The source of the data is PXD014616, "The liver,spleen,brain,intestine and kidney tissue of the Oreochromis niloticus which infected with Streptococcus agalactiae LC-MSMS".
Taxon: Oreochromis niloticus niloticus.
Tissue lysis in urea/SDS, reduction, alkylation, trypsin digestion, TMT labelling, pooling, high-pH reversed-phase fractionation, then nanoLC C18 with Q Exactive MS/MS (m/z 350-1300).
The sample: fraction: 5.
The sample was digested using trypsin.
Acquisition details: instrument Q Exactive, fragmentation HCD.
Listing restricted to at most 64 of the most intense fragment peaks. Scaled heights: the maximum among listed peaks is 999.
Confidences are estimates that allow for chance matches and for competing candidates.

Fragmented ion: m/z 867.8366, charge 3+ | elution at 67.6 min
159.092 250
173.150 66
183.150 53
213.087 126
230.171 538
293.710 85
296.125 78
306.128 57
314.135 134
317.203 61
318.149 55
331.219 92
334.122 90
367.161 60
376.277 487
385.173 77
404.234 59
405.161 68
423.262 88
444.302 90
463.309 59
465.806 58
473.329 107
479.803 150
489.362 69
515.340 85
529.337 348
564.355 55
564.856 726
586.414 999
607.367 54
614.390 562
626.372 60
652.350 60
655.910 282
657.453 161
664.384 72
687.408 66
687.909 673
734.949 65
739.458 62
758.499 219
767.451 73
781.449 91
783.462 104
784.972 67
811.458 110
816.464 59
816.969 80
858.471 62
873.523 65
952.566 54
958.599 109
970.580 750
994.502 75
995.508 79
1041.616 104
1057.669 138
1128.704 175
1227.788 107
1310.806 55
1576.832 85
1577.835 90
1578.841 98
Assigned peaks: [(376.277, "y1 +K[TMT6plex]"), (489.362, "y2 +I"), (586.414, "y3 +P"), (293.710, "y3^2+"), (657.453, "y4 +A"), (758.499, "y5 +T"), (873.523, "y6 +D"), (970.580, "y7 +P"), (1041.616, "y8 +A"), (423.262, "b3^2+ +[TMT6plex]-K[TMT6plex]EE"), (958.599, "b4 +L"), (479.803, "b4^2+"), (1057.669, "b5 +V"), (529.337, "b5^2+"), (1128.704, "b6 +A"), (564.856, "b6^2+"), (614.390, "b7^2+ +V"), (687.909, "b8^2+ +M[Oxidation]"), (816.464, "b10^2+ +WA"), (952.566, "y7-18"), (1310.806, "b8-64"), (213.087, "int PD"), (296.125, "int PDT-18"), (306.128, "int M[Oxidation]W-28"), (314.135, "int PDT"), (318.149, "int AVM[Oxidation]"), (334.122, "int M[Oxidation]W"), (385.173, "int APDT"), (405.161, "int M[Oxidation]WA"), (159.092, "imm W"), (230.171, "intact tag"), (816.969, "b10^2+ iso1")]
Possible peptides: {"[TMT6plex]-K[TMT6plex]EELVAVM[Oxidation]WAPDTAPIK[TMT6plex]": 0.99}
Molecular formula: C111[13C]12H200N23[15N]3O32S; Precursor error: +0.9 ppm; Matched intensity: 75%; Source protein: Cofilin 1 (non-muscle), like (cfl1l, I3JUP2); Protein positions: 92-108; Neutral mass: 2600.488 Da